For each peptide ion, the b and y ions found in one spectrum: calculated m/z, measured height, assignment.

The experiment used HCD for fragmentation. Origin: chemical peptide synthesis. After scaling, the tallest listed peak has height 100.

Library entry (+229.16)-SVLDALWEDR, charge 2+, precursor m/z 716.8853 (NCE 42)
175.1190 (99.02) "y1"
290.1459 (41.99) "y2"
317.2022 (42.99) "b1"
416.2707 (27.00) "b2"
419.1885 (6.00) "y3"
529.3547 (15.00) "b3"
605.2678 (9.00) "y4"
644.3817 (100.00) "b4"
715.4188 (64.99) "b5"
718.3519 (5.00) "y5"
789.3890 (70.02) "y6"
828.5028 (32.01) "b6"
904.4159 (8.00) "y7"
1014.5822 (3.00) "b7"
1017.5000 (8.00) "y8"
1116.5684 (6.00) "y9"
1143.6248 (2.00) "b8"

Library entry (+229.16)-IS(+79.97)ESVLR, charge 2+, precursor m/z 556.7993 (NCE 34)
175.1190 (100.00) "y1"
288.2030 (18.99) "y2"
343.2543 (28.00) "b1"
387.2714 (8.00) "y3"
474.3035 (37.01) "y4"
510.2526 (5.00) "b2"
603.3461 (28.00) "y5"
639.2952 (4.00) "b3"
726.3273 (5.00) "b4"
770.3444 (4.00) "y6"
825.3957 (6.00) "b5"
938.4797 (7.00) "b6"

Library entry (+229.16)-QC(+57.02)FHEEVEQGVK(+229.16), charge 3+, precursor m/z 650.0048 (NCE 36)
120.0811 (2.00) "imm(F)"
358.2288 (2.00) "b1"
376.2757 (33.01) "y1"
401.6970 (39.99) "b4²⁺"
466.2183 (64.01) "b5²⁺"
475.3441 (8.00) "y2"
518.2595 (10.00) "b2"
530.7396 (100.00) "b6²⁺"
532.3656 (38.99) "y3"
580.2738 (21.00) "b7²⁺"
644.7951 (18.99) "b8²⁺"
660.4242 (23.00) "y4"
665.3278 (27.00) "b3"
708.8244 (4.00) "b9²⁺"
737.3351 (4.00) "b10²⁺"
789.4668 (25.00) "y5"
802.3868 (12.00) "b4"
888.5352 (12.00) "y6"
931.4294 (5.00) "b5"
1017.5778 (7.00) "y7"
1060.4719 (4.00) "b6"
1146.6204 (5.00) "y8"

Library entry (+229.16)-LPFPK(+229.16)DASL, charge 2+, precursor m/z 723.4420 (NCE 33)
343.2543 (100.00) "b1"
430.2580 (3.00) "y6²⁺"
440.3070 (2.00) "b2"
503.7922 (1.00) "y7²⁺"
521.3467 (4.00) "b5²⁺"
552.3185 (12.00) "y8²⁺"
578.8602 (43.99) "b6²⁺"
587.3754 (7.00) "b3"
614.3787 (7.00) "b7²⁺"
657.8947 (8.00) "b8²⁺"
859.5087 (15.00) "y6"
1006.5771 (2.00) "y7"
1103.6299 (42.99) "y8"

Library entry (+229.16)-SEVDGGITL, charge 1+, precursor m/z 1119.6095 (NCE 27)
317.2022 (5.00) "b1"
446.2448 (18.01) "b2"
545.3132 (24.00) "b3"
660.3402 (100.00) "b4"
717.3616 (13.00) "b5"
774.3831 (34.01) "b6"
887.4672 (77.98) "b7"
988.5148 (38.99) "b8"

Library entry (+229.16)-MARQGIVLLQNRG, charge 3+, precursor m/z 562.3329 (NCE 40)
232.1404 (6.00) "y2"
294.6781 (37.99) "b3²⁺"
346.1833 (15.00) "y3"
358.7074 (8.00) "b4²⁺"
361.2107 (22.00) "b1"
387.2181 (15.00) "b5²⁺"
432.2478 (20.00) "b2"
443.7602 (26.00) "b6²⁺"
474.2419 (43.99) "y4"
493.2943 (66.99) "b7²⁺"
549.8364 (99.02) "b8²⁺"
587.3260 (64.01) "y5"
588.3489 (26.00) "b3"
606.3784 (43.99) "b9²⁺"
662.8940 (12.00) "y12²⁺"
670.4077 (30.00) "b10²⁺"
700.4100 (100.00) "y6"
727.4292 (12.00) "b11²⁺"
799.4785 (91.02) "y7"
886.5130 (11.00) "b6"
912.5625 (23.00) "y8"
969.5840 (37.99) "y9"
985.5814 (15.00) "b7"
1097.6426 (24.00) "y10"

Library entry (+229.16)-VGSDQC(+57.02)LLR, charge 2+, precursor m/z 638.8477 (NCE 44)
175.1190 (100.00) "y1"
288.2030 (10.00) "y2"
329.2386 (22.00) "b1"
386.2601 (13.00) "b2"
401.2871 (8.00) "y3"
473.2921 (15.00) "b3"
561.3177 (7.00) "y4"
588.3190 (73.00) "b4"
689.3763 (64.01) "y5"
716.3776 (35.01) "b5"
804.4033 (3.00) "y6"
876.4083 (29.00) "b6"
891.4353 (4.00) "y7"
948.4567 (21.00) "y8"
989.4924 (7.00) "b7"

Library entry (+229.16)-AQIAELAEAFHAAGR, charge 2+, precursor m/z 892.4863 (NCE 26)
175.1190 (25.00) "y1"
232.1404 (11.00) "y2"
301.2073 (77.00) "b1"
303.1775 (21.00) "y3"
374.2146 (26.00) "y4"
429.2659 (71.00) "b2"
511.2736 (27.00) "y5"
542.3500 (100.00) "b3"
613.3871 (50.00) "b4"
658.3420 (22.00) "y6"
705.8826 (14.00) "b11²⁺"
729.3791 (79.98) "y7"
741.4011 (27.00) "b12²⁺"
742.4297 (77.98) "b5"
776.9197 (27.00) "b13²⁺"
805.4304 (13.00) "b14²⁺"
855.5137 (52.00) "b6"
858.4217 (32.01) "y8"
926.5508 (23.00) "b7"
929.4588 (52.98) "y9"
1042.5428 (52.00) "y10"
1055.5934 (41.99) "b8"
1126.6306 (15.00) "b9"
1171.5854 (27.00) "y11"
1242.6226 (52.98) "y12"
1273.6990 (16.00) "b10"
1355.7067 (28.00) "y13"
1483.7653 (17.00) "y14"

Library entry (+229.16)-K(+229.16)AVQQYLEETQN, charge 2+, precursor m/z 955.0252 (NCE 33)
133.0608 (2.00) "y1"
261.1194 (13.00) "y2"
362.1670 (9.00) "y3"
491.2096 (2.00) "y4"
587.4281 (17.00) "b1"
588.8607 (89.01) "b6²⁺"
620.2522 (1.00) "y5"
645.4027 (66.99) "b7²⁺"
658.4652 (11.00) "b2"
709.9240 (100.00) "b8²⁺"
733.3363 (1.00) "y6"
757.5336 (18.01) "b3"
774.4453 (81.98) "b9²⁺"
824.9692 (35.01) "b10²⁺"
885.5922 (16.00) "b4"
888.9985 (15.00) "b11²⁺"
1013.6508 (20.00) "b5"
1176.7141 (18.99) "b6"
1289.7982 (14.00) "b7"
1418.8408 (10.00) "b8"
1547.8834 (6.00) "b9"
1648.9310 (2.00) "b10"

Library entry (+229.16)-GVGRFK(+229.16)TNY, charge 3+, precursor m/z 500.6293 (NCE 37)
182.0812 (26.32) "y1"
287.1917 (33.33) "b1"
296.1241 (12.28) "y2"
300.1950 (45.61) "b4²⁺"
373.7292 (5.26) "b5²⁺"
386.2601 (100.00) "b2"
397.1718 (3.51) "y3"
443.2816 (49.12) "b3"
557.8140 (17.54) "y7²⁺"
599.3827 (3.51) "b4"
602.8820 (14.04) "b7²⁺"
607.3481 (15.78) "y8²⁺"
659.9034 (3.51) "b8²⁺"
746.4510 (31.57) "b5"
754.4297 (21.06) "y4"
901.4981 (22.80) "y5"
1057.5992 (3.51) "y6"
1114.6206 (10.53) "y7"